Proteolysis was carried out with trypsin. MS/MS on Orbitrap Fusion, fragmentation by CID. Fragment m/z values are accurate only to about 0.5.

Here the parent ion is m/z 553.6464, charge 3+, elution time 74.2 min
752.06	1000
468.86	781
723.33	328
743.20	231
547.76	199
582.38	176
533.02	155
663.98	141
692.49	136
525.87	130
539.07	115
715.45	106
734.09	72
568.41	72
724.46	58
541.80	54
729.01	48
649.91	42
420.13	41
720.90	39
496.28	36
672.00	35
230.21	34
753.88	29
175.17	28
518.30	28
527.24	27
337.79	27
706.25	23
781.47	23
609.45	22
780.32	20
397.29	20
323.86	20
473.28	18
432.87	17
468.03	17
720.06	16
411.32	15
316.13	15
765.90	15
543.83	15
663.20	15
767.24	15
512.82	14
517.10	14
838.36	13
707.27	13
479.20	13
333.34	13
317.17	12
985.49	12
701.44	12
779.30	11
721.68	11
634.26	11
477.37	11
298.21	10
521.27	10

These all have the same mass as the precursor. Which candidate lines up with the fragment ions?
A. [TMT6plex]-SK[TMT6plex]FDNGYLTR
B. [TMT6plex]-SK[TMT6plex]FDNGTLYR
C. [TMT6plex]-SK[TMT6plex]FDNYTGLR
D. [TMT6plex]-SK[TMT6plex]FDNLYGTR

Answer: D

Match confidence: confident, 99%
Explained peaks: 175.17: y1, 337.79: b2++, 468.86: b4++, 496.28: y4, 525.87: b5++, 547.76: p-H2O+++, 582.38: b6++, 609.45: y5, 663.98: b7++, 672.00: y9++, 692.49: b8++, 723.33: y6, 724.46: y6 13C, 734.09: b9-H2O++, 743.20: b9++